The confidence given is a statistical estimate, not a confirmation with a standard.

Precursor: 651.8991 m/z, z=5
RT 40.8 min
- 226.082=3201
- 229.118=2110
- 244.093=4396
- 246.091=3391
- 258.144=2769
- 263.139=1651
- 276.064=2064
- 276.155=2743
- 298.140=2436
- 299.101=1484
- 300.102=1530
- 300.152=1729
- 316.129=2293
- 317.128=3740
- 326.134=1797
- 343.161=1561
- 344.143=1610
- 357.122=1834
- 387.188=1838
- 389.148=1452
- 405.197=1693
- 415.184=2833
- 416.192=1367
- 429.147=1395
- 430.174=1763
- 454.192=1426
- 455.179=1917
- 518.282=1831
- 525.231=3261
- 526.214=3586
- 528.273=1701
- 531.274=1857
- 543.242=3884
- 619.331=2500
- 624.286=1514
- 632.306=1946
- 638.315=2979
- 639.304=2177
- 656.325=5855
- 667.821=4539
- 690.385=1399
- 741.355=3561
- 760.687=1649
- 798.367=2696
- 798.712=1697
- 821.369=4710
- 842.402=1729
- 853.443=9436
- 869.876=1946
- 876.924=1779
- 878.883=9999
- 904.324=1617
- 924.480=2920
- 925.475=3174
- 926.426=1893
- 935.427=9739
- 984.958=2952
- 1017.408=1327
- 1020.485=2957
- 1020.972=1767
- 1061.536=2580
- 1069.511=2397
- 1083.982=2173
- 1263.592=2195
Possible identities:
- QDVEALWENMAVIDC[Carbamidomethyl]FASDHAPHTLEEK (prob. 99%)
Calculated monoisotopic mass: 3254.4649 Da
Precursor error: -1.8 ppm
Bond coverage: 20 of 27
Protein's organism: Homo sapiens
Ions assigned:
m/z 276.155: y2
m/z 405.197: y3
m/z 518.282: y4
m/z 619.331: y5
m/z 853.443: y7
m/z 924.480: y8
m/z 1061.536: y9
m/z 531.274: y9^2
m/z 1263.592: y11
m/z 632.306: y11^2
m/z 667.821: y12^2
m/z 741.355: y13^2
m/z 821.369: y14^2
m/z 878.883: y15^2
m/z 935.427: y16^2
m/z 984.958: y17^2
m/z 1020.485: y18^2
m/z 244.093: b2
m/z 343.161: b3
m/z 543.242: b5
m/z 656.325: b6
m/z 842.402: b7
m/z 258.144: y2-H2O
m/z 387.188: y3-H2O
m/z 869.876: y15-H2O^2
m/z 926.426: y16-H2O^2
m/z 226.082: b2-H2O
m/z 326.134: b3-NH3
m/z 454.192: b4-H2O
m/z 455.179: b4-NH3
m/z 525.231: b5-H2O
m/z 526.214: b5-NH3
m/z 638.315: b6-H2O
m/z 639.304: b6-NH3
m/z 229.118: VE internal
m/z 246.091: NM internal
m/z 276.064: DC[Carbamidomethyl] internal
m/z 316.129: WE internal
m/z 317.128: NMA internal
m/z 344.143: DVE internal
m/z 389.148: IDC[Carbamidomethyl] internal
m/z 415.184: DVEA internal
m/z 430.174: WEN internal

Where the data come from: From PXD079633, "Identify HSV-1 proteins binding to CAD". The specimen is from Homo sapiens. Sample conditions: strain: HEK293T; material: cell lysate; genotype: overexpression of Flag-tagged CAD; treatment: HSV-1 infection. Cleavage enzyme: trypsin. Instrument = Q Exactive; fragmentation = HCD.